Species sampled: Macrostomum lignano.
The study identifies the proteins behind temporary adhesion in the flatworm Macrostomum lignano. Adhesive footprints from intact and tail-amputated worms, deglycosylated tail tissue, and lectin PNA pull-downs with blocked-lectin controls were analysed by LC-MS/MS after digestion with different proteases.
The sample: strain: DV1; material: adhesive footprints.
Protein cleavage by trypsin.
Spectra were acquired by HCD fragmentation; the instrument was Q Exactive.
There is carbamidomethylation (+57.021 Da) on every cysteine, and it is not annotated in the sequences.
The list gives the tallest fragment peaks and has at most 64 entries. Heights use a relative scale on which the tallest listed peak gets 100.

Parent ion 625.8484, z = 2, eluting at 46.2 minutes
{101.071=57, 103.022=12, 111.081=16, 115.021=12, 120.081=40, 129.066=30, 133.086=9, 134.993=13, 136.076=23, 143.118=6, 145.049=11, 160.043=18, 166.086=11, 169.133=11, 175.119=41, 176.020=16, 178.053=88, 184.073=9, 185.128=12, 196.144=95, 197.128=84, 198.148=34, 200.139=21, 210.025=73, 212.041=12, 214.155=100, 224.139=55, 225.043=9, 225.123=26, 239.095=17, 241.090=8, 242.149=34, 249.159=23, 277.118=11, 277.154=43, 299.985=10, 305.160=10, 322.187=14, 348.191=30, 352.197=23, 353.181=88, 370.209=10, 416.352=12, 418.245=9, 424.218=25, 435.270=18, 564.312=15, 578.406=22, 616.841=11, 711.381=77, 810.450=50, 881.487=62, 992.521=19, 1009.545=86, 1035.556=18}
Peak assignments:
y1 +R: 175.119
y2 +F: 322.187
y3 +L: 435.270
y4 +E: 564.312
y5 +F: 711.381
y6 +V: 810.450
y7 +A: 881.487
y8 +Q: 1009.545
b2 +QI: 242.149
b3 +Q: 370.209
y2-NH3: 305.160
y3-NH3: 418.245
y8-NH3: 992.521
b2-H2O: 224.139
b2-NH3: 225.123
b3-H2O: 352.197
b3-NH3: 353.181
b4-NH3: 424.218
a1: 101.071
a2: 214.155
precursor-H2O 2+: 616.841
int. FE: 277.118
imm(F): 120.081
Interpretation: QIQAVFELFR, 99%
Mods: none
Error: +0.3 ppm
Intensity explained: 52%
Bond coverage: 8 of 9
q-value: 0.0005
Precursor neutral mass: 1249.682 Da